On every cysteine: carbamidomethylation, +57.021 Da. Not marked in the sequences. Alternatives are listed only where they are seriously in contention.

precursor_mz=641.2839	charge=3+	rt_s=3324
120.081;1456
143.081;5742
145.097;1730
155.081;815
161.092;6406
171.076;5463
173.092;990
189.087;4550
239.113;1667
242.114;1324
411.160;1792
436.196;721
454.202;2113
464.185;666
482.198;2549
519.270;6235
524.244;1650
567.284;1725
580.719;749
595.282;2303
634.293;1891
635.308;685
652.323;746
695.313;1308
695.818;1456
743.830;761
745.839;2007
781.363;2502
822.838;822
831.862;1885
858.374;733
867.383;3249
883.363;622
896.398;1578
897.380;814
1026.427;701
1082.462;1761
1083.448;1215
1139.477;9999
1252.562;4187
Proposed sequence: STAGDTHLGGEDFDNRMV (prob. 0.99)
Molecular formula: C78H120N24O31S; Monoisotopic mass: 1920.8272 Da; Mass error: +1.4 ppm; Share of listed intensity explained: 73%; Bond coverage: 11 of 17; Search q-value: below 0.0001; Measured neutral mass: 1920.830 Da
Annotation: 120.081 (immonium F), 145.097 (internal TA-CO), 155.081 (internal TA-H2O), 161.092 (a2+), 171.076 (b2-H2O+), 173.092 (internal TA), 189.087 (b2+), 239.113 (internal TH), 242.114 (b3-H2O+), 411.160 (internal GDTH), 519.270 (y4+), 634.293 (y5+), 695.313 (y12++), 695.818 (y12++ M+1), 745.839 (y13++), 781.363 (y6+), 831.862 (y15++), 858.374 (y16-H2O++), 867.383 (y16++), 896.398 (y7+), 1082.462 (y9+), 1139.477 (y10+), 1252.562 (y11+)

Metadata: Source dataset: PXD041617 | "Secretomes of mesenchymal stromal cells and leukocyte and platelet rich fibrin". The sample is from Homo sapiens. Experimental condition: material: L-PRF conditioned medium; extract: conditioned medium, 3 kDa ultrafiltration. Proteolytic enzyme: trypsin. Measured on LTQ Orbitrap Elite (HCD).